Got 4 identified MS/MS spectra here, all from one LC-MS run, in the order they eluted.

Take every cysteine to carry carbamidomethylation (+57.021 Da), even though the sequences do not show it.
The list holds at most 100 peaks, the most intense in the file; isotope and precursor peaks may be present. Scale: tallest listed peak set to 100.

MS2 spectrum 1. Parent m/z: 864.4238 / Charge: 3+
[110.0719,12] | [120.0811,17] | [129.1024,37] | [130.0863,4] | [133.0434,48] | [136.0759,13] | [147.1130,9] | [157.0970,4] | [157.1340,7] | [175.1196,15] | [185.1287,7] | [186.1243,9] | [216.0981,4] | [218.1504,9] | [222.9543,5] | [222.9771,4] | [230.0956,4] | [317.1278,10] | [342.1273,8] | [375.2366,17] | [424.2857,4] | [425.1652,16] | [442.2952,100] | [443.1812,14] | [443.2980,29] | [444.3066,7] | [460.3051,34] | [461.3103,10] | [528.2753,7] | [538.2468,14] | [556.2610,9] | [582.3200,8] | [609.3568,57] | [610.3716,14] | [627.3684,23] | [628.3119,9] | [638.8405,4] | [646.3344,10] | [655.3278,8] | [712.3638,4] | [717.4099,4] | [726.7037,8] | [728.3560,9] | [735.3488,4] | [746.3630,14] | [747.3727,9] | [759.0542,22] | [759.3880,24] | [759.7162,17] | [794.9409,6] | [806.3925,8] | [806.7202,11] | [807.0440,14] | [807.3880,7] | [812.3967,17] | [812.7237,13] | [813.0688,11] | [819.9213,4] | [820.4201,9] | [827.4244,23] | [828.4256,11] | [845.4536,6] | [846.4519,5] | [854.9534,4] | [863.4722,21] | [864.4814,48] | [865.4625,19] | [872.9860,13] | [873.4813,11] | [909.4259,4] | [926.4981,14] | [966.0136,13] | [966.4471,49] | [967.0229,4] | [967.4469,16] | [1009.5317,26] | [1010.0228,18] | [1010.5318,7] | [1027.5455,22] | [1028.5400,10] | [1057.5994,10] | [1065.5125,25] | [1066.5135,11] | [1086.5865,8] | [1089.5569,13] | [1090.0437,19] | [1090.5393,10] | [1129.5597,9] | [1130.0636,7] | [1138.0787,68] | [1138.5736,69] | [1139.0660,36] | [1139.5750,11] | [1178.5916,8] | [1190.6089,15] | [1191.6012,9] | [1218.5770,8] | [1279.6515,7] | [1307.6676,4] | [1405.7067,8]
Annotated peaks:
  110.07 imm(H)
  120.08 imm(F)
  129.10 a2
  133.04 imm(C(cam))
  157.10 b2
  175.12 y1
  317.13 b3
  375.24 y3
  528.28 int HHRP
  759.05 y20+++
  759.39 y20+++ 13C
  759.72 y20+++ 13C2
  794.94 y13++
  812.40 y21+++
  812.72 y21+++ 13C
  872.99 y15++
  873.48 y15++ 13C
  966.01 y17++
  1009.53 y18++
  1057.60 y9
  1089.56 y19++
  1129.56 y20-NH3++
  1130.06 y20-NH3++ 13C
  1138.08 y20++
  1138.57 y20++ 13C
  1139.07 y20++ 13C2
  1139.58 y20++ 13C3
Peptide call: GVCPCSGEGVTHHRPPLLFDLSR (high, 99%)
Theoretical neutral mass: 2590.2533 Da
Organism: Homo sapiens

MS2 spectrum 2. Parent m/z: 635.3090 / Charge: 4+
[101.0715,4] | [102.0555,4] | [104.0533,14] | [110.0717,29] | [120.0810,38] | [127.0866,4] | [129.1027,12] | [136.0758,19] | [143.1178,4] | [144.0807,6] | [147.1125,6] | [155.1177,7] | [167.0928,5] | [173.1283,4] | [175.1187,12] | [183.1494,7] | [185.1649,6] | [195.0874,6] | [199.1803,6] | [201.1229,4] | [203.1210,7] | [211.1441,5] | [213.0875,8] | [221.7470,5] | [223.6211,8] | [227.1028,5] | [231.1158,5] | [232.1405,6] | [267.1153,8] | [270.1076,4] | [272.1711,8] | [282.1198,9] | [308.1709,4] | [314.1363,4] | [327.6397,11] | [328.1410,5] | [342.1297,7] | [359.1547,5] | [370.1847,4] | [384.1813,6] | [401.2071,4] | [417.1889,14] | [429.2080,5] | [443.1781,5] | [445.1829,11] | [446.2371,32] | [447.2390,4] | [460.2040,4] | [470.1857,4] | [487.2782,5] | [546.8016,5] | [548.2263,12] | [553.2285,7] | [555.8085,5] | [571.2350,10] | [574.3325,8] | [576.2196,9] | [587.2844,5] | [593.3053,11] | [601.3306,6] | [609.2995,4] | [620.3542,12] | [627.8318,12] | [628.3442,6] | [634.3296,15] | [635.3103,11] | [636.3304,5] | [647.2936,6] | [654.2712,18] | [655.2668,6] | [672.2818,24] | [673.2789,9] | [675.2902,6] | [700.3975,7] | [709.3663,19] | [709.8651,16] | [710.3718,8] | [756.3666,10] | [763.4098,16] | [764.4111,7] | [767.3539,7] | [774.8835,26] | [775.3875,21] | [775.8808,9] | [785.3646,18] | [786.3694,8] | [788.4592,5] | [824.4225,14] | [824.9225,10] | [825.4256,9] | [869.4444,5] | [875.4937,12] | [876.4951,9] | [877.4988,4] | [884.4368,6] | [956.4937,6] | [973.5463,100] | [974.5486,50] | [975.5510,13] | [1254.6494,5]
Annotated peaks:
  101.07 imm(Q)
  102.06 imm(E)
  104.05 imm(M)
  110.07 imm(H)
  120.08 imm(F)
  136.08 imm(Y)
  167.09 int GH-CO
  175.12 y1
  183.15 int PL-CO
  195.09 int GH
  203.12 int VM-CO
  211.14 int PL
  223.62 y4++
  227.10 b2-CH4SO
  231.12 int VM
  282.12 int SGH
  359.15 int EQT
  429.21 y4-NH3
  445.18 int YSGH
  446.24 y4
  447.24 y4 13C
  487.28 y9++
  546.80 y10-H2O++
  555.81 y10++
  593.31 y5
  627.83 y12++
  709.37 y13++
  709.87 y13++ 13C
  710.37 y13++ 13C2
  763.41 y7
  764.41 y7 13C
  774.88 y14++
  775.39 y14++ 13C
  824.42 y15++
  824.92 y15++ 13C
  825.43 y15++ 13C2
  973.55 y9
  974.55 y9 13C
  975.55 y9 13C2
  1254.65 y12
Peptide call: [Acetyl]-M[Oxidation]TEEQTLVMYSGHPLGLFPSSR (high, 99%)
Theoretical neutral mass: 2537.1930 Da
Organism: Homo sapiens

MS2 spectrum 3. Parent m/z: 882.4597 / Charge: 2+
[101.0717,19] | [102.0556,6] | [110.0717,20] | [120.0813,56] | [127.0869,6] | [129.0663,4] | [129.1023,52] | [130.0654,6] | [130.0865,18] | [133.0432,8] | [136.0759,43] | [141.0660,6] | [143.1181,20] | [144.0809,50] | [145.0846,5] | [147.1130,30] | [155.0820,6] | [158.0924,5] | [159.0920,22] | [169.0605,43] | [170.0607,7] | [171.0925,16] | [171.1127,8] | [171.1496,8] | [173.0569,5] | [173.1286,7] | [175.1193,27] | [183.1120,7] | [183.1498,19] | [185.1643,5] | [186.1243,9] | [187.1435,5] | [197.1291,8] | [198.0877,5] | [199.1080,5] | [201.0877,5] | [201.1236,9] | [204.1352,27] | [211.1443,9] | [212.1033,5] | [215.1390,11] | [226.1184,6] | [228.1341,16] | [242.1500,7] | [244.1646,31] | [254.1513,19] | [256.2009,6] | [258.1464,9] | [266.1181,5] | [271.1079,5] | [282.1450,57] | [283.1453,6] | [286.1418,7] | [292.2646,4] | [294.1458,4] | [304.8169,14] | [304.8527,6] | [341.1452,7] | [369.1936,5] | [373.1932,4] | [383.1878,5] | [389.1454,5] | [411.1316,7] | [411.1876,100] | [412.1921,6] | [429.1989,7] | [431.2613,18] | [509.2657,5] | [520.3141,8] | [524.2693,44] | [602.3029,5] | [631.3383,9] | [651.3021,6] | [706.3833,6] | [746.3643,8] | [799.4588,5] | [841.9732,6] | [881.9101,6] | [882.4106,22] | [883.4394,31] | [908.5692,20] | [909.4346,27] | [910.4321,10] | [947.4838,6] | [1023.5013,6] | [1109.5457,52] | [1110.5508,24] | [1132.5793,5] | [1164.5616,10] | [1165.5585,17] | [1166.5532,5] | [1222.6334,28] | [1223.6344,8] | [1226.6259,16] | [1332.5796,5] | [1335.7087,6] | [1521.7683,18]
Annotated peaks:
  102.06 a1
  129.10 y1-H2O
  130.09 y1-NH3
  136.08 imm(Y)
  143.12 int GI-CO
  147.11 y1
  169.06 b2-H2O
  171.11 int GI
  173.13 int LS-CO
  183.11 int LS-H2O
  186.12 y2-H2O
  201.09 int AE
  201.12 int LS
  204.14 y2
  228.13 int NL
  282.15 b3-H2O
  283.15 b3-H2O 13C
  411.19 b4-H2O
  412.19 b4-H2O 13C
  429.20 b4
  431.26 y4
  524.27 b5-H2O
  631.34 y6
  746.36 y7
  909.43 y8
  910.43 y8 13C
  1109.55 y10
  1110.55 y10 13C
  1222.63 y11
  1223.63 y11 13C
  1335.71 y12
Peptide call: [Acetyl]-SGIEILSLYDAENLGK (high, 99%)
Theoretical neutral mass: 1762.8989 Da
Organism: Homo sapiens

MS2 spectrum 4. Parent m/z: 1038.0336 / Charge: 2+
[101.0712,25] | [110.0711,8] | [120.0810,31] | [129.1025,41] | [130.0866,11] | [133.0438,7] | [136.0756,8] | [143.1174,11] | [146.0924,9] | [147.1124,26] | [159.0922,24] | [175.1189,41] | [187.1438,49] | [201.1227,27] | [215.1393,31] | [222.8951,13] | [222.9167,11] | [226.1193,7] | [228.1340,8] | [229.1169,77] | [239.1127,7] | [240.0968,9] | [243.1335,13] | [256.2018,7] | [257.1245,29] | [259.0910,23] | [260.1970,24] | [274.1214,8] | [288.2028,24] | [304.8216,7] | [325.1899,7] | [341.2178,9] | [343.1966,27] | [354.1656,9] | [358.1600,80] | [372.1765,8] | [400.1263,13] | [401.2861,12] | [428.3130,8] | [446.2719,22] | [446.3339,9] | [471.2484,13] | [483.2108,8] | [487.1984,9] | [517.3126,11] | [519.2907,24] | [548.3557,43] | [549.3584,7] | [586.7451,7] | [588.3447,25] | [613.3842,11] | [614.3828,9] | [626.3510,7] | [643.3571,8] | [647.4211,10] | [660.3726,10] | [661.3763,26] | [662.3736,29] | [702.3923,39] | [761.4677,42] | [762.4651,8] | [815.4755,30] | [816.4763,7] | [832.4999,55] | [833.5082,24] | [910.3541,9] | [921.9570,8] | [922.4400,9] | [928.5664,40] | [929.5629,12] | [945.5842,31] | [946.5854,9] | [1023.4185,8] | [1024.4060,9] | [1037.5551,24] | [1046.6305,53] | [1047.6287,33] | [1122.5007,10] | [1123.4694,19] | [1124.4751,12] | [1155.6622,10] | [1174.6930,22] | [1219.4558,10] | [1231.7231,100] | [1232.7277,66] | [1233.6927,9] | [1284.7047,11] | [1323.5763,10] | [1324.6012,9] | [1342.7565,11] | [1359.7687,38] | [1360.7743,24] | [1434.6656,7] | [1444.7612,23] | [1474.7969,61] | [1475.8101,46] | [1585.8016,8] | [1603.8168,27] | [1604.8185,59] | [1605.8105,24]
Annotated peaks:
  101.07 imm(Q)
  120.08 imm(F)
  175.12 y1
  187.14 int TL-CO
  201.12 a2
  215.14 int TL
  229.12 b2
  243.13 int EL
  259.09 int EE
  288.20 y2
  343.20 int QTL
  354.17 int EEL-H2O
  358.16 b3
  372.18 int EEL
  401.29 y3
  471.25 b4
  487.20 int ELED
  548.36 y4
  549.36 y4 13C
  647.42 y5
  761.47 y6
  762.47 y6 13C
  815.48 y7-NH3
  816.48 y7-NH3 13C
  832.50 y7
  833.51 y7 13C
  928.57 y8-NH3
  929.56 y8-NH3 13C
  945.58 y8
  946.59 y8 13C
  1046.63 y9
  1047.63 y9 13C
  1174.69 y10
  1231.72 y11
  1232.73 y11 13C
  1342.76 y12-NH3
  1359.77 y12
  1360.77 y12 13C
  1474.80 y13
  1475.81 y13 13C
Peptide call: VEELEDQGQTLANVFILR selected as M+1 (fairly high, 90%)
Theoretical neutral mass: 2073.0742 Da
Organism: Homo sapiens

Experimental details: In terms of species, the sample is from Homo sapiens. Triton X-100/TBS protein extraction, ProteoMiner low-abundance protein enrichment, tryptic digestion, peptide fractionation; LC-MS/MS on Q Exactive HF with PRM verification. Recorded for this sample: material: liver tissue; method: LC-MS/MS, Q Exactive HF. Protein cleavage by trypsin. Ion dissociation was performed by HCD.